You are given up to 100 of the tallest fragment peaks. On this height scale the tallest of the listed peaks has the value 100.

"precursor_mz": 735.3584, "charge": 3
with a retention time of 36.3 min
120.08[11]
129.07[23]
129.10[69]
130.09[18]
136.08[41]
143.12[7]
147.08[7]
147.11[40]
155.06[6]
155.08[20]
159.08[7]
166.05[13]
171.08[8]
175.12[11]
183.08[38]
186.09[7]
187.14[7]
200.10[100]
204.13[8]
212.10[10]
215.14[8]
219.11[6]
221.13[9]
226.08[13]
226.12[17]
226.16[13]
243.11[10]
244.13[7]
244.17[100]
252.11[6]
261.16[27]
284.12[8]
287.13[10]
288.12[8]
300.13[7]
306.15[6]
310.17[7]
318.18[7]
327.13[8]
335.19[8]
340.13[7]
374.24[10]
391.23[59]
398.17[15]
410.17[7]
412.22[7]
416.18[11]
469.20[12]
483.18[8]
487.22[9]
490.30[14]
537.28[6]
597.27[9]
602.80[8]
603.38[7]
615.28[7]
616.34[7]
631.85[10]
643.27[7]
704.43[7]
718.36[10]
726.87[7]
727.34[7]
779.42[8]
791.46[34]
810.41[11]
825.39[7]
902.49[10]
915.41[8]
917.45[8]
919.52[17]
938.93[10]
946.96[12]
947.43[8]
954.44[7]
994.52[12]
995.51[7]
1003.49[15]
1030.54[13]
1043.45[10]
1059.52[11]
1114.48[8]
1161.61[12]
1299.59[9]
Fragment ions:
* 147.11 = y1
* 244.17 = y2
* 391.23 = y3
* 490.30 = y4
* 603.38 = y5
* 704.43 = y6
* 791.46 = y7
* 919.52 = y8
* 1161.61 = y10
* 129.07 = b2
* 200.10 = b3
* 287.13 = b4
* 416.18 = b5
* 487.22 = b6
* 615.28 = b7
* 1043.45 = b12
* 129.10 = y1-H2O
* 130.09 = y1-NH3
* 226.16 = y2-H2O
* 902.49 = y8-NH3
* 1030.54 = y9-NH3
* 398.17 = b5-H2O
* 469.20 = b6-H2O
* 597.27 = b7-H2O
* 159.08 = AS internal
* 186.09 = GGA internal
* 187.14 = TI-CO internal
* 215.14 = TI internal
* 243.11 = QN internal
* 288.12 = ASE internal
* 300.13 = QNG internal
* 120.08 = F immonium
First choice: GAASEAQNGGAENQQSTIVFPK
Conf.: very high, 99%
Other possibilities: none
Elemental formula: C92H146N28O35; Monoisotopic mass: 2203.0505 Da; Bonds covered: 15 of 21; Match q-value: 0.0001

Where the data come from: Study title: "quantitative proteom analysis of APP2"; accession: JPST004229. The origin of the sample is Arabidopsis thaliana. The study examines how Rubisco large subunit (RbcL) in Arabidopsis is processed at its N-terminus by chloroplast aminopeptidases (MetAP1C, AMPP2) and the acetyltransferase GNAT7. It asks how disrupting this pathway affects Rubisco assembly, stimulation and stability. This dataset is a quantitative proteome analysis related to AMPP2. Digestion was done with trypsin. For these measurements the instrument was Orbitrap Exploris 480 and fragmentation was done by HCD.